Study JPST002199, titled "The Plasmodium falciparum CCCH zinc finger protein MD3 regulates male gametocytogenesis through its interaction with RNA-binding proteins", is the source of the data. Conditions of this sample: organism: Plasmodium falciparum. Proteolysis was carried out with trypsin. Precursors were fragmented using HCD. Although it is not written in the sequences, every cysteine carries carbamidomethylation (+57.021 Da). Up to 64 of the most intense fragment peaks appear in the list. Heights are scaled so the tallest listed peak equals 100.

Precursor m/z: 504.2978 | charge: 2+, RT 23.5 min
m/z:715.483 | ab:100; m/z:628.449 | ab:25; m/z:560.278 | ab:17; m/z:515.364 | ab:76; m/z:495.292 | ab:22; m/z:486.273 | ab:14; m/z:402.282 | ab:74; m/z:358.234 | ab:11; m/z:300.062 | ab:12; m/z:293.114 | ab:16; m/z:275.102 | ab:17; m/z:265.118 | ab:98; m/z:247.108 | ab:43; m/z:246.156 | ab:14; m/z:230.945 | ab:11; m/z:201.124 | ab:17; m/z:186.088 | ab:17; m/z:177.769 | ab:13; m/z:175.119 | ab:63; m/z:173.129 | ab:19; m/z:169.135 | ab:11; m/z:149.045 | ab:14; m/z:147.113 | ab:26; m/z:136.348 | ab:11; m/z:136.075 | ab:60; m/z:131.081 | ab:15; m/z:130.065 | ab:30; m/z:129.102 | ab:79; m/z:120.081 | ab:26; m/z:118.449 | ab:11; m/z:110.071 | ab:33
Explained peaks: y6+ (715.483); a2+ (265.118); y4+ (515.364); y3+ (402.282); y1+ (175.119); imm Y (136.075); y5+ (628.449); precursor-H2O++ (495.292); SL-CO internal (173.129); b2-H2O+ (275.102); SL internal (201.124); b2+ (293.114)
Proposed peptide: EYSLIVKR [very strong, 99%]
Modifications: none
Formula: C46H78N12O13
Precursor mass error: -0.1 ppm
Bond coverage: 5 of 7
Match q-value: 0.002